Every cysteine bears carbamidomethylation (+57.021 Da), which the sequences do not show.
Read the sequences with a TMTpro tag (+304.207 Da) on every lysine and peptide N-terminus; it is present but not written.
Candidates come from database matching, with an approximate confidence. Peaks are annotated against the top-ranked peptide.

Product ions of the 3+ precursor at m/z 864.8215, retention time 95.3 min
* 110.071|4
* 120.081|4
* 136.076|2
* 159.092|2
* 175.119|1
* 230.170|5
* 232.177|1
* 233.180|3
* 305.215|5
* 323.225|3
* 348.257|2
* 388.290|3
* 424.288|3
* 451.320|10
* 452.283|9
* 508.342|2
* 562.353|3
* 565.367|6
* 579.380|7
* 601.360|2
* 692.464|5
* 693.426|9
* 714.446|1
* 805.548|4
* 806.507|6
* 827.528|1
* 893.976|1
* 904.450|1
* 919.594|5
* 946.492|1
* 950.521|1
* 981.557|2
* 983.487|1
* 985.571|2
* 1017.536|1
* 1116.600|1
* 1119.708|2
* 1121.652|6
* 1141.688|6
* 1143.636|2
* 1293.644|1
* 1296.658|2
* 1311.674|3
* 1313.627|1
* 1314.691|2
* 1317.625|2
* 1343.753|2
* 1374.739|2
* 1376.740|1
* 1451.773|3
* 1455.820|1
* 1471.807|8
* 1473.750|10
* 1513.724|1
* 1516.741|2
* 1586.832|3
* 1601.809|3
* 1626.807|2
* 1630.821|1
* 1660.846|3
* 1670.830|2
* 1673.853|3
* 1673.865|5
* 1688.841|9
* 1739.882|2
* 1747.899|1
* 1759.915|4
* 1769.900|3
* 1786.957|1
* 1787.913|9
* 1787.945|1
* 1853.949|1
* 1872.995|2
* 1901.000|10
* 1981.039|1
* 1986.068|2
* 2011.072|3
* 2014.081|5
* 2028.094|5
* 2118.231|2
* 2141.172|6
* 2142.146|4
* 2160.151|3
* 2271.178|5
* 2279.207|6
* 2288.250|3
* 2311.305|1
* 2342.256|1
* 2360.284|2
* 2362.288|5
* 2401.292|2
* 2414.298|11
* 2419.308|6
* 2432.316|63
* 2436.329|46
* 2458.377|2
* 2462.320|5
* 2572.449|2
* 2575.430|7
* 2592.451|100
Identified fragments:
m/z 120.08: imm F
m/z 305.22: intact tag
m/z 424.29: a1
m/z 451.32: y1
m/z 452.28: b1
m/z 562.35: y2-NH3
m/z 565.37: b2
m/z 579.38: y2
m/z 692.46: y3
m/z 693.43: b3
m/z 805.55: y4
m/z 806.51: b4
m/z 893.98: y13++
m/z 919.59: b5
m/z 950.52: y14++
m/z 1119.71: y7
m/z 1121.65: b7
m/z 1343.75: y9
m/z 1471.81: y10
m/z 1473.75: b10
m/z 1586.83: y11
m/z 1601.81: b11
m/z 1660.85: a12
m/z 1670.83: b12-H2O
m/z 1673.87: y12
m/z 1688.84: b12
m/z 1759.92: a13
m/z 1769.90: b13-H2O
m/z 1786.96: y13
m/z 1787.91: b13
m/z 1873.00: a14
m/z 1901.00: b14
m/z 2011.07: y15-NH3
m/z 2014.08: b15
m/z 2028.09: y15
m/z 2141.17: y16
m/z 2142.15: b16
m/z 2592.45: precursor
Peptide call: FIQLLSDQSDQSVLIQK plus a sodium ion in place of a proton (+21.982 Da), site not determined
Conf.: 90%

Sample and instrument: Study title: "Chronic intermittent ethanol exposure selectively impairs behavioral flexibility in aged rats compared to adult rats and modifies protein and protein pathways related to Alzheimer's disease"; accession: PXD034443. The sample analysed here came from Rattus norvegicus. Sample conditions: material: hippocampus; time: aged (70 weeks old at start); tmt mix: ethanol gavage and water gavage rats; fraction: 14. Enzymatic digestion was performed using trypsin. For these measurements the instrument was Q Exactive HF.